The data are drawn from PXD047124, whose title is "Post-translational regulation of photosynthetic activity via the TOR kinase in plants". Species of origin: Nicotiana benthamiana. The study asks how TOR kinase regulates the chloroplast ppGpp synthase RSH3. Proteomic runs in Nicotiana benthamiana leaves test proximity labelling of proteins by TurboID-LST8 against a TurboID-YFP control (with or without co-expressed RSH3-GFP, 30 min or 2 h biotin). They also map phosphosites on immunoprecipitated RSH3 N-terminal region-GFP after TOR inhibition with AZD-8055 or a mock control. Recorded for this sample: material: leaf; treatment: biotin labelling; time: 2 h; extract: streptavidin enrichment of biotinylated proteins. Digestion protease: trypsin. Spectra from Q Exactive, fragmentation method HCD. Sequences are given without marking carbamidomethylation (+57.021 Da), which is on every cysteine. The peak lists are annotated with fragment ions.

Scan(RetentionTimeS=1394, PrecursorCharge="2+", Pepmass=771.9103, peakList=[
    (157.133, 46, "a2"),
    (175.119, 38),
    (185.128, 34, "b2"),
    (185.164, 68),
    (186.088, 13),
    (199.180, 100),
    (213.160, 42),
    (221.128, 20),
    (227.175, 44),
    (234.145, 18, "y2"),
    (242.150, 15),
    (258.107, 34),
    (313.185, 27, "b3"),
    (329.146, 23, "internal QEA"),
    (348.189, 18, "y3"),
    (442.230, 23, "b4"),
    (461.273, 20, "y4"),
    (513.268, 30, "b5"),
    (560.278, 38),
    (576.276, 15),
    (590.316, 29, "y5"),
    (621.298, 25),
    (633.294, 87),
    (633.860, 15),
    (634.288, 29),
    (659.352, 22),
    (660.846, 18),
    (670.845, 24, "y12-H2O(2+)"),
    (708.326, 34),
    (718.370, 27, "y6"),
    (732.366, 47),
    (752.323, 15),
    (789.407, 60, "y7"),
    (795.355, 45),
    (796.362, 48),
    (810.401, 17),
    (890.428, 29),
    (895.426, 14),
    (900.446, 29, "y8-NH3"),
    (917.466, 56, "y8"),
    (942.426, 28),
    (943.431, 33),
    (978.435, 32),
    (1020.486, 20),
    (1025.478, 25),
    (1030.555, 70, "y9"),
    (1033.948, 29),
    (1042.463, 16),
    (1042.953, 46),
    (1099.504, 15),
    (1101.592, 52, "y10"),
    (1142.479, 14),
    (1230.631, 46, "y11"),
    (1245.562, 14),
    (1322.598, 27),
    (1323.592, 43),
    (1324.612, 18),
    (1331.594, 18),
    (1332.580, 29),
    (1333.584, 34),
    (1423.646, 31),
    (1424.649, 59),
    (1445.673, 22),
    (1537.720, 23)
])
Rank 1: ALQEALQAQELNSK, 99%
Chemical formula: C65H111N19O24; Theoretical neutral mass: 1541.8049 Da; Error: +0.7 ppm; Intensity explained: 30%; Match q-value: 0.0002; Observed mass: 1541.806 Da
Probably co-isolated: LLEGEDAHLSSSQFSSGSQSSR (3+), giving y1 175.119, b2 227.175, y6 621.298, y7 708.326, y8 795.355, y9 942.426